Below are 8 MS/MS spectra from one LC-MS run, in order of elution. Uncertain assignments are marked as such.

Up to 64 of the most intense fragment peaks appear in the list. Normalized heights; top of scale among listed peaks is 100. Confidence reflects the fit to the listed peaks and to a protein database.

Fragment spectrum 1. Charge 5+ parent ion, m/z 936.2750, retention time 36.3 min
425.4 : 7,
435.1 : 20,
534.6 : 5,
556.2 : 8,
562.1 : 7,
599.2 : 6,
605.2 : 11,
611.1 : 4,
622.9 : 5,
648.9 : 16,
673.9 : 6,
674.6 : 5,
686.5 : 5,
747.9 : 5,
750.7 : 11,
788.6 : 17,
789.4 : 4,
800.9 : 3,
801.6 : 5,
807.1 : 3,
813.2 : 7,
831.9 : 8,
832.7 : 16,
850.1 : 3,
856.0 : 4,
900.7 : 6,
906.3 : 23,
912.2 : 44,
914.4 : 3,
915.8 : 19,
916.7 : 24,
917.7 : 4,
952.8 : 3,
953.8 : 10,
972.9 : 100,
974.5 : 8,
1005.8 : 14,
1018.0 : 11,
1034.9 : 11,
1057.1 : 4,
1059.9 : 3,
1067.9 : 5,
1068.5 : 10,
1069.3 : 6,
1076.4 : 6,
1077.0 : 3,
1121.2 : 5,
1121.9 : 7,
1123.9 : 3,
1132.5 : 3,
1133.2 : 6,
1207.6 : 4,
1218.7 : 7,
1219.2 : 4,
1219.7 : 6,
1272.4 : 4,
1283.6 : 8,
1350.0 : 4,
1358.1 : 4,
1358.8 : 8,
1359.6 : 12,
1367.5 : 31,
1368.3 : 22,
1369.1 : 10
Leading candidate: (+229.16)-GK(+229.16)QADVADQQTTELPAEN(+0.98)GETENQSPASEEEK(+229.16)EAK(+229.16) as its M+1 isotope
Posterior probability: 45%
Other contenders: (+229.16)-GK(+229.16)QADVADQQTTELPAENGETEN(+0.98)QSPASEEEK(+229.16)EAK(+229.16) as its M+1 isotope - 30%; (+229.16)-GK(+229.16)QADVADQQTTELPAENGETENQ(+0.98)SPASEEEK(+229.16)EAK(+229.16) as its M+1 isotope - 10%
Fragment annotation, taking the likeliest candidate: 972.9: b14^2 | 912.2: y21^3 | 1367.5: y21^2 | 915.8: b13^2 or y4-H2O | 788.6: y10^2 | 1018.0: y14^2 | 750.7: b10^2 | 1068.5: y15^2 | 831.9: y11^2 | 1218.7: y18^2 | 686.5: b9^2 | 1121.2: b17^2

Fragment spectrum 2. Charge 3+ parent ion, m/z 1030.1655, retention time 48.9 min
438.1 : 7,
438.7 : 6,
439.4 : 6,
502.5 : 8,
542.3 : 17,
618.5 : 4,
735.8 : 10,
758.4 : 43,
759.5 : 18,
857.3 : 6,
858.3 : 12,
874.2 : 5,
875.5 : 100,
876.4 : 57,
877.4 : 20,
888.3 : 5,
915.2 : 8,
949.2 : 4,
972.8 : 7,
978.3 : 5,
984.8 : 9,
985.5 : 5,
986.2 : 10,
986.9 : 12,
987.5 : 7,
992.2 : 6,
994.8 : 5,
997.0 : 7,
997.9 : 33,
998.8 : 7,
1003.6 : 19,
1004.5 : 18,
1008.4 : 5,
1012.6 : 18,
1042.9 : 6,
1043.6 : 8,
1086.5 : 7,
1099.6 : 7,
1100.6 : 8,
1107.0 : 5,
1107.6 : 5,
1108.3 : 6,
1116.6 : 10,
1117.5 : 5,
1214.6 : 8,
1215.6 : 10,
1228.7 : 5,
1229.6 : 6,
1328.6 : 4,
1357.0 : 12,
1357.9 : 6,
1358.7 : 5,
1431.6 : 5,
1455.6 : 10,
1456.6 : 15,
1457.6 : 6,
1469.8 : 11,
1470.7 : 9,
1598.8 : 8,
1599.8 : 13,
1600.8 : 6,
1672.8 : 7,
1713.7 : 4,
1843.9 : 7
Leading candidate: (+229.16)-QAISEPDEEQLEDEELQPC(+57.02)QNK(+229.16) as its M+1 isotope
Posterior probability: 98%
Other contenders: none found
Share of listed intensity explained: 47%
Fragment annotation: 875.5: y5 | 876.4: y5 M+1 | 758.4: b5 | 1003.6: y6 | 759.5: b5 M+1 | 542.3: b3 | 1357.0: b21^2 or y21-H2O^2 | 1469.8: b11 | 986.2: y14-H2O^2 or b15^2 | 735.8: b11^2 | 1116.6: y7 | 1470.7: b11 M+1 | 1598.8: b12 | 502.5: y6^2 | 1107.0: b17^2 | 1117.5: y7 M+1 | 618.5: y3

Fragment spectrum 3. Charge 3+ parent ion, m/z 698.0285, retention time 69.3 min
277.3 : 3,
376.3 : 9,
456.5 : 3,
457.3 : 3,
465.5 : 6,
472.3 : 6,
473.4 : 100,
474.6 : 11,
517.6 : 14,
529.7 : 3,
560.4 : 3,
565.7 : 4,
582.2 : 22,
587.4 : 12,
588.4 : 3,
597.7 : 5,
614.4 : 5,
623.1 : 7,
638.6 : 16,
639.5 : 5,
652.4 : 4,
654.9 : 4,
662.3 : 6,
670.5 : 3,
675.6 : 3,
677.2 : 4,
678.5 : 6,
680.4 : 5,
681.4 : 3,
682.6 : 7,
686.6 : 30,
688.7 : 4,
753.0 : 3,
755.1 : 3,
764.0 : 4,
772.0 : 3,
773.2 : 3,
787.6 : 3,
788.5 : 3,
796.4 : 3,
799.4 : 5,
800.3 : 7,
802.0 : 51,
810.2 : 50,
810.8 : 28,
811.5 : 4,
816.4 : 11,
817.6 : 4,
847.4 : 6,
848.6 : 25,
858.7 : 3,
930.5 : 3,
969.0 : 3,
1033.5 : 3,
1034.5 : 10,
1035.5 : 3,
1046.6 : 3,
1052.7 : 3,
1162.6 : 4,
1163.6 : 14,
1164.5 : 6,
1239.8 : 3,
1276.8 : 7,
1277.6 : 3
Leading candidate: (+229.16)-GFN(+0.98)EGLWEIDNNPK(+229.16)
Posterior probability: 90%
Other contenders: none found
Precursor error: -2.0 ppm
Share of listed intensity explained: 53%
Fragment annotation: 473.4: y2 | 810.2: b12^2 | 848.6: b6 | 582.2: b8^2 | 1163.6: b8 | 517.6: b7^2 | 587.4: y3 | 474.6: y2 M+1 | 816.4: y5 | 1034.5: b7 | 376.3: y1 | 1276.8: b9 | 623.1: y8^2 | 1164.5: b8 M+1 | 678.5: b4 | 817.6: y5 M+1 | 588.4: y3 M+1 | 1035.5: b7 M+1 | 1277.6: b9 M+1

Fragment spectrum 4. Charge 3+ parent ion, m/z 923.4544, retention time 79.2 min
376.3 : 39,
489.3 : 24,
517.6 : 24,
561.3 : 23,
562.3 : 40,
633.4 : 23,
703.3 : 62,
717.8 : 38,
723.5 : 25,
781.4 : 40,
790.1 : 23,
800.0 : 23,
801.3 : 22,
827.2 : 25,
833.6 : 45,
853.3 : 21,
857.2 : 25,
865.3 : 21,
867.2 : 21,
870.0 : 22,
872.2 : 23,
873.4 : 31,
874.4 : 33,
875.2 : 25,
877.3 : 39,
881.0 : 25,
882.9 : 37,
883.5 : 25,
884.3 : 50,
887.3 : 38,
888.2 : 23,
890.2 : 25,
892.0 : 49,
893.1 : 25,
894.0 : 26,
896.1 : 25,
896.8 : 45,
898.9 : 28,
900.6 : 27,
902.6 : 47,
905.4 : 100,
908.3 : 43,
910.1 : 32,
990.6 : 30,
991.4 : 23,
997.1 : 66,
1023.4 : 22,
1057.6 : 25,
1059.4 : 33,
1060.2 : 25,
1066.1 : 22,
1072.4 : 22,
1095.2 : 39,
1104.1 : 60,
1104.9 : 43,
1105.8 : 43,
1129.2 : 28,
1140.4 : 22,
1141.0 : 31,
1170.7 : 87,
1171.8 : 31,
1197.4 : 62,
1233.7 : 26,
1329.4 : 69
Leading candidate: (+229.16)-VVEGMQLALPEESSSSDSMWLSR as its M+1 isotope
Posterior probability: 65%
Other contenders: none found
Fragment annotation: 1170.7: b9 or y21^2 | 1197.4: b20^2 | 1104.1: b19^2 | 1105.8: y20^2 | 1095.2: b19-H2O^2 | 873.4: b6 | 894.0: b15^2 | 1057.6: b8 | 561.3: y4

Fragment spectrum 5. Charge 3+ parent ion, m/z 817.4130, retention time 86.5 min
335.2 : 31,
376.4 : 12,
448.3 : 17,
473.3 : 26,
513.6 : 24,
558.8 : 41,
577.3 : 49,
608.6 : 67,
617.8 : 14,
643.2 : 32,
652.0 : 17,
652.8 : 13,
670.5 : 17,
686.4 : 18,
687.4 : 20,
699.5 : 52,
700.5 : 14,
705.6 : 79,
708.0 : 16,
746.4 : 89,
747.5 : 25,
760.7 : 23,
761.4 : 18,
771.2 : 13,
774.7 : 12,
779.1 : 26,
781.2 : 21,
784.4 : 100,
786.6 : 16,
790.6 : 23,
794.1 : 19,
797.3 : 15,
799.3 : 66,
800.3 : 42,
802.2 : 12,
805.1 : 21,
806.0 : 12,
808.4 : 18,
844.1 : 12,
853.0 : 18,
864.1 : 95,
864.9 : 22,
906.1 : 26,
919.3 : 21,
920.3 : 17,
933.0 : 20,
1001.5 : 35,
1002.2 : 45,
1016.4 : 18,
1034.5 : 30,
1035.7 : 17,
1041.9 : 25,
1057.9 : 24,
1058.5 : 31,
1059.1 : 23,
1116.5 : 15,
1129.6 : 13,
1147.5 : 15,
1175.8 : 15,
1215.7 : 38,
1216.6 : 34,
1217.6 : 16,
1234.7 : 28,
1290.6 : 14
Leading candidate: (+229.16)-AWC(+57.02)VPC(+57.02)LVSLDTLQELC(+57.02)R as its M+1 isotope
Posterior probability: 99%
Other contenders: none found
Share of listed intensity explained: 40%
Fragment annotation: 864.1: b13-H2O^2 | 746.4: b4 | 699.5: b10-H2O^2 | 577.3: y4 | 558.8: b7^2 | 1215.7: b8 | 1001.5: b15^2 | 1216.6: b8 M+1 | 643.2: b9-H2O^2 | 335.2: y2 | 1058.5: b16^2 | 1034.5: y8 | 1234.7: y10 | 747.5: b4 M+1 | 687.4: y5-H2O | 448.3: y3 | 1035.7: y8 M+1 | 652.0: b9^2 | 1116.5: b7 | 1147.5: y9 | 617.8: y10^2

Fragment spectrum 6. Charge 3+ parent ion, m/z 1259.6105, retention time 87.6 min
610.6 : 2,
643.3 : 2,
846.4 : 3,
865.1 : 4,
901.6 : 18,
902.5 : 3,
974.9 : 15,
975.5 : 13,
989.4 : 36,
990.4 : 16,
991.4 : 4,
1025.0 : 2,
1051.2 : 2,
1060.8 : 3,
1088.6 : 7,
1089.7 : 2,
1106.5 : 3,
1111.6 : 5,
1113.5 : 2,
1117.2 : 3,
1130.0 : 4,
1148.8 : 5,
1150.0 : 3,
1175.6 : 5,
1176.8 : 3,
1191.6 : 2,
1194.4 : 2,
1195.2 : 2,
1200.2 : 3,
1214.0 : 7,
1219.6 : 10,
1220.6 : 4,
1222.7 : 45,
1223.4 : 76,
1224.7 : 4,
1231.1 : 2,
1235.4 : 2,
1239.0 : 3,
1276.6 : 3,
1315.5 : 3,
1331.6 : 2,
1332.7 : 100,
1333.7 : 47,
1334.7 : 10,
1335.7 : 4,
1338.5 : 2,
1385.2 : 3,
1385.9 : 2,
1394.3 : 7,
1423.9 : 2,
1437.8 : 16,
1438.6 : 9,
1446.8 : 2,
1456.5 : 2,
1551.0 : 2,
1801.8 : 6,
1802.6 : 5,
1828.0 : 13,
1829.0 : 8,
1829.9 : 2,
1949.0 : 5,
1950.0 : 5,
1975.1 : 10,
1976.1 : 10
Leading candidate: (+229.16)-MSPWDMELIPNNAVFPEELGTSVPLTDVEC(+57.02)R as its M+1 isotope
Posterior probability: 90%
Other contenders: none found
Share of listed intensity explained: 65%
Fragment annotation: 1332.7: b9 | 1333.7: y12 | 1222.7: y22^2 | 989.4: y8 | 901.6: y16^2 | 990.4: y8 M+1 | 974.9: y17^2 | 1828.0: b14 | 1334.7: y12 M+1 | 1219.6: b8 | 1975.1: b15 | 1976.1: b15 M+1 | 1829.0: b14 M+1 | 1088.6: y9 | 1394.3: b23^2 | 1175.6: y10 | 1949.0: y17 | 1950.0: y17 M+1 | 1220.6: b8 M+1 | 1106.5: b7 | 846.4: b5 | 1385.2: b23-H2O^2 | 1117.2: y20^2 | 1276.6: y11 | 1191.6: a8 | 1446.8: y13 | 1051.2: y19-H2O^2 | 1089.7: y9 M+1

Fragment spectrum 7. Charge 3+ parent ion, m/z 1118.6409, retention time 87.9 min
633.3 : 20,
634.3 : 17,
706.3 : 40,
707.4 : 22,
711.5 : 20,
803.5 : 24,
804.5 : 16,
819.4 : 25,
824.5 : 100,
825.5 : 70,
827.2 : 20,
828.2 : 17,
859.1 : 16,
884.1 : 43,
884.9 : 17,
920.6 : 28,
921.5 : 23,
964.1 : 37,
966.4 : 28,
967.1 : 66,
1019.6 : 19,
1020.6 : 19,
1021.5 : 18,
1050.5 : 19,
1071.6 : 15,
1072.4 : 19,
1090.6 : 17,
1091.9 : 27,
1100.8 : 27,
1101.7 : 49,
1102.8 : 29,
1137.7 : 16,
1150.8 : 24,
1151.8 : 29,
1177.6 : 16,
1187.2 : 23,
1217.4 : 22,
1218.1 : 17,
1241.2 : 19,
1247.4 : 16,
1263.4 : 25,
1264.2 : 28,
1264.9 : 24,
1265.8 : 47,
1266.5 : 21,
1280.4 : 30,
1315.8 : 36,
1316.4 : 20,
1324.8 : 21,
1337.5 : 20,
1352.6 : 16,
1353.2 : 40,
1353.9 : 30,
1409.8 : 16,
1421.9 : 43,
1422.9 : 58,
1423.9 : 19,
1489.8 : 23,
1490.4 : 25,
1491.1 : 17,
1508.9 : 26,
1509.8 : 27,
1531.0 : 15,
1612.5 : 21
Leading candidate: (+229.16)-LPSALLPQTPGSVLLQSPFSAVTLDQSK(+229.16) as its M+1 isotope
Posterior probability: 95%
Other contenders: none found
Share of listed intensity explained: 31%
Fragment annotation: 824.5: b6 | 967.1: b17^2 | 1421.9: y11 | 706.3: y4 | 920.6: y6 | 1509.8: y12 M+1 | 1508.9: y12 | 819.4: y5 | 1150.8: b9 | 707.4: y4 M+1 | 1217.4: b22^2 | 1324.8: y10 | 711.5: b5 or y11^2 | 1019.6: y7 | 1090.6: y8 | 859.1: b15^2 | 1177.6: y9

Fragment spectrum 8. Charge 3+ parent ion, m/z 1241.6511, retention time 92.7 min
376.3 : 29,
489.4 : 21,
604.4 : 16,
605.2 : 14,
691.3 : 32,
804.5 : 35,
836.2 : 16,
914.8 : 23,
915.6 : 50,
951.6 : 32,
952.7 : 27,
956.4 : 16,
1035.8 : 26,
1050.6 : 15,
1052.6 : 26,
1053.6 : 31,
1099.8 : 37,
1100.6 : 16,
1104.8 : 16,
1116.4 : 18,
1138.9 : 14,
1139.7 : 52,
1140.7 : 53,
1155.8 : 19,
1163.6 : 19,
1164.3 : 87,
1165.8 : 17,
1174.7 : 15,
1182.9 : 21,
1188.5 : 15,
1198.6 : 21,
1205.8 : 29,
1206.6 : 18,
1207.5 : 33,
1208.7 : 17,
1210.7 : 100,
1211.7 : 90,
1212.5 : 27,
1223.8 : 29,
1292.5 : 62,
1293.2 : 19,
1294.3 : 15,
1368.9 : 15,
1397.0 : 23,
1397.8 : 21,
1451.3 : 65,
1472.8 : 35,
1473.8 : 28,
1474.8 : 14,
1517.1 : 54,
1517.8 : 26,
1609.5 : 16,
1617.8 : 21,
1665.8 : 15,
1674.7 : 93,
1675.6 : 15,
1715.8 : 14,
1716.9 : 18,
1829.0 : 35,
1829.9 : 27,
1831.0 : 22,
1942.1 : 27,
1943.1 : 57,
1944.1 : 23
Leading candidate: (+229.16)-AALDQDLC(+57.02)DQLDQLLQQQSVASTFLSDLK(+229.16) as its M+1 isotope
Posterior probability: 40%
Other contenders: (+229.16)-AALDQDLC(+57.02)DQLDQ(+0.98)LLQQQSVASTFLSDLK(+229.16) - 15%; (+229.16)-AALDQDLC(+57.02)DQ(+0.98)LDQLLQQQSVASTFLSDLK(+229.16) - 15%; (+229.16)-AALDQDLC(+57.02)DQLDQLLQ(+0.98)QQSVASTFLSDLK(+229.16) - 10%
The 1 Da shift has two readings: isotope or deamidation.
Fragment annotation, taking the likeliest candidate: 1210.7: y9 | 1211.7: y9 M+1 | 1292.5: b21^2 | 1139.7: y8 | 1099.8: b17^2 | 804.5: y5 | 1472.8: b11 | 1829.0: b14 | 1207.5: b19^2 | 691.3: y4 | 951.6: y6 | 376.3: y1 | 1473.8: b11 M+1 | 1942.1: b15 | 1829.9: b14 M+1 | 1035.8: b16^2 | 1052.6: y7 | 914.8: b14^2 | 489.4: y2 | 1617.8: b27^2 | 1163.6: b18^2 | 1716.9: b13 M+1 | 956.4: b7 | 604.4: y3 | 1715.8: b13

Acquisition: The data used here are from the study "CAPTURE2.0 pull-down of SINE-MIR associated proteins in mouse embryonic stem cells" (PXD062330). Sample: Mus musculus. The study asks which proteins associate with MIR (a SINE transposable element family) in mouse embryonic stem cells. Cell lines expressing biotinylated dCas9 with MIR-targeting sgRNAs were used for CAPTURE2.0 biotin pull-down, and the captured proteins were quantified by TMT-labelled mass spectrometry, with the conditions multiplexed in one run. Experimental condition: strain: embryonic stem cells; material: cells; extract: CAPTURE2.0 biotin pull-down (biotinylated dCas9 with MIR-targeting sgRNAs). The protease here was trypsin. Peptides were fragmented with CID and the spectra were recorded on Orbitrap Eclipse. Fragment masses are of low resolution, good to about 0.5 m/z.